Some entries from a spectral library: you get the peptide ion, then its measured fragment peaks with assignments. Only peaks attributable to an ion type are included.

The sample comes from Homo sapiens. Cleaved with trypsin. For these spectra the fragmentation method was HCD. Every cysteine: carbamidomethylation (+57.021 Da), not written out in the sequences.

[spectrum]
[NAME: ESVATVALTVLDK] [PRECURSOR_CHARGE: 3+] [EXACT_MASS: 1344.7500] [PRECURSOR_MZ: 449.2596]
m/z	相対強度	帰属
129.103	27	y1-H2O
130.087	24	y1-NH3
143.119	10	int(VA-CO)
145.098	6	int(AT-CO)
147.114	41	y1
155.083	10	int(AT-H2O)
157.135	22	int(AL-CO)
159.114	9	int(SV-CO)
171.114	11	int(VA)
173.094	14	int(AT)
173.130	78	int(TV-CO)
183.114	16	int(TV-H2O)
185.130	8	int(AL)
185.166	6	int(VL-CO)
187.109	6	int(SV)
187.145	6	int(LT-CO)
197.130	8	int(LT-H2O)
199.073	15	b2-H2O
201.125	43	int(TV)
213.161	6	int(VL)
215.140	8	int(LT)
229.119	9	int(LD)
240.136	4	int(SVA-H2O)
244.131	15	y2-H2O
245.114	7	y2-NH3
254.151	39	int(VAT-H2O)
258.147	3	int(SVA)
262.141	87	y2
268.167	12	int(ALT-H2O)
272.162	11	int(VAT)
286.178	9	int(ALT)
296.198	22	int(LTV-H2O)
298.142	32	b3-H2O
314.209	8	int(LTV)
316.153	5	b3
328.189	6	int(VLD)
343.201	4	int(ATVA)
357.216	9	y3-H2O
369.178	16	b4-H2O
371.233	4	y7-H2O²⁺
375.226	100	y3
385.248	6	int(TVAL)
429.237	9	int(TVLD)
470.227	22	b5-H2O
474.295	54	y4
488.239	3	b5
557.333	7	y5-H2O
569.296	15	b6-H2O
575.344	94	y5
640.333	8	b7-H2O
670.418	19	y6-H2O
688.428	39	y6
741.455	39	y7-H2O
759.465	30	y7
840.523	6	y8-H2O
858.529	3	y8
ID confidence: 99%